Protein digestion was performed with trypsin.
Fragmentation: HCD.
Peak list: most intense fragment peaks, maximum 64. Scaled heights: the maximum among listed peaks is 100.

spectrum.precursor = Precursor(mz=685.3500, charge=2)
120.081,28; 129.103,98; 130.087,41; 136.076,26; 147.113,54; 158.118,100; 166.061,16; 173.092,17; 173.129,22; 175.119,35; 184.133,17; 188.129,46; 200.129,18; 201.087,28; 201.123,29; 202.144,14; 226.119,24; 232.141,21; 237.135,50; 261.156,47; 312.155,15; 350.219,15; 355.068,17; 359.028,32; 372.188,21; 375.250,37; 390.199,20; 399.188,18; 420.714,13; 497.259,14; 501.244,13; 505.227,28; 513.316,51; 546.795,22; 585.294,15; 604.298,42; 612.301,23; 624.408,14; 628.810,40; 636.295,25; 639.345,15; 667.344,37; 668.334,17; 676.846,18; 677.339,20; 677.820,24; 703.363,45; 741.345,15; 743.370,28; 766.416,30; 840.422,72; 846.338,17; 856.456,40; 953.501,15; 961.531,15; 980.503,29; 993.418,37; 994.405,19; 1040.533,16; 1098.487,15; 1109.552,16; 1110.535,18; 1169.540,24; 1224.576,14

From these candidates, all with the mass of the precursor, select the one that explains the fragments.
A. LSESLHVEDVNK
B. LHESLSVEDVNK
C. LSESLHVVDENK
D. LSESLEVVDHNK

Best fit: C

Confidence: 99%
Assigned peaks: y(1)-18 (129.103), y(1)-17 (130.087), y(1) (147.113), a(2) (173.129), b(2) (201.123), y(2) (261.156), b(3)-18 (312.155), LHV internal (350.219), y(3)-18 (372.188), y(3) (390.199), b(4)-18 (399.188), y(7)(2+) (420.714), y(4) (505.227), y(10)(2+) (585.294), y(5) (604.298), b(11)(2+) (612.301), y(11)(2+) (628.810), a(6) (639.345), b(6) (667.344), precursor-17(2+) (676.846), y(6) (703.363), b(7) (766.416), y(7) (840.422), y(8) (953.501), b(9) (980.503), y(9) (1040.533), b(10) (1109.552)